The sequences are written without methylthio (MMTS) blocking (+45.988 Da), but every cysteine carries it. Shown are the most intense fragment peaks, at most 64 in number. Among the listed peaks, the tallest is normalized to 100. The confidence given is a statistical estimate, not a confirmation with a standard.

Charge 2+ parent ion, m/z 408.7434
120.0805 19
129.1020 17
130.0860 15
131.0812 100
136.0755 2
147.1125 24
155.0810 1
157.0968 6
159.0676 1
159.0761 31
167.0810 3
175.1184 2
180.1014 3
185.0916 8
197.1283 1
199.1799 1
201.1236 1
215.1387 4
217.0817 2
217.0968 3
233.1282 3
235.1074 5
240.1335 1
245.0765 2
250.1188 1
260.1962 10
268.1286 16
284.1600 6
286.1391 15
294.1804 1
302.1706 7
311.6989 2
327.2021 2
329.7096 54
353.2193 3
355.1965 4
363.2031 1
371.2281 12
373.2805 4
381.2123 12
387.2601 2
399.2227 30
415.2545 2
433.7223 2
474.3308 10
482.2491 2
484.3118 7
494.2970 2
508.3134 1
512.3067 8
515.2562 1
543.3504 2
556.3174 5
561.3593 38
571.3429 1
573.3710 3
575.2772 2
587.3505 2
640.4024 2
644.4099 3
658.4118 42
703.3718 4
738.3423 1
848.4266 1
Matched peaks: 129.1020 -> y1-H2O; 130.0860 -> y1-NH3; 131.0812 -> a2; 147.1125 -> y1; 157.0968 -> PS-CO internal; 159.0761 -> b2; 167.0810 -> PS-H2O internal; 185.0916 -> PS internal; 197.1283 -> TL-H2O internal; 215.1387 -> TL internal; 260.1962 -> y2; 268.1286 -> PST-H2O internal; 284.1600 -> STL-H2O internal; 286.1391 -> PST internal; 302.1706 -> STL internal; 329.7096 -> y6^2; 373.2805 -> y3; 399.2227 -> PSTL internal; 415.2545 -> STLI internal; 474.3308 -> y4; 512.3067 -> PSTLI internal; 543.3504 -> y5-H2O; 561.3593 -> y5; 640.4024 -> y6-H2O; 658.4118 -> y6
Candidate: SAPSTLIK
Estimated probability: 99%
Formula: C36H65N9O12
Precursor mass error: -3.7 ppm
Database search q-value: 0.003
Protein: Uncharacterized protein (AXG93_1962s1060, A0A176WDU3)
Protein positions: 122-129
Precursor neutral mass: 815.472 Da
Residues the ladder does not order: S1-A2

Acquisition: Organism: Marchantia polymorpha. The digestion used trypsin. Precursors were fragmented using HCD; instrument: Orbitrap Exploris 480.